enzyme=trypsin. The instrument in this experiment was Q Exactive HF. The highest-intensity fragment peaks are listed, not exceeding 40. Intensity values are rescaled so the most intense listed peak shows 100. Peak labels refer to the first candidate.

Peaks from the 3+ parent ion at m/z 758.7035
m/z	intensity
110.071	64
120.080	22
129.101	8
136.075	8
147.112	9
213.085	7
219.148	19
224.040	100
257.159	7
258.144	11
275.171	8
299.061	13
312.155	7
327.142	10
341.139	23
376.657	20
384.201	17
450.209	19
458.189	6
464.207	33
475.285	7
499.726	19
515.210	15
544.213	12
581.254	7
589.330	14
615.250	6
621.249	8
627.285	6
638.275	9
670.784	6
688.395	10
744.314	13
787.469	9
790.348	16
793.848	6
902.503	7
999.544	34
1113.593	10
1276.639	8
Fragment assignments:
imm. H: 110.071
y9: 999.544
b8^2+: 464.207
imm. F: 120.080
b9^2+: 499.726
a2: 219.148
b3: 384.201
b7: 790.348
y5: 589.330
b13^2+: 744.314
y2-17: 258.144
y10: 1113.593
y6: 688.395
y7: 787.469
b11^2+: 638.275
y1: 147.112
y1-18: 129.101
y11: 1276.639
imm. Y: 136.075
y2: 275.171
y4: 475.285
y2-18: 257.159
int. PDV: 312.155
y8: 902.503
b10^2+: 581.254
int. PD: 213.085
b14^2+: 793.848
b6: 627.285
Peptide matches:
  FVHGGEYHAYNPDVVNSLQK - 99%
Modified residues: none
Theoretical neutral mass: 2273.0865 Da
Precursor error: +0.9 ppm
Share of listed intensity explained: 62%
Bond coverage: 14 of 19
Residues whose order the peaks leave open: F1-H3, G4-E6, S17-L18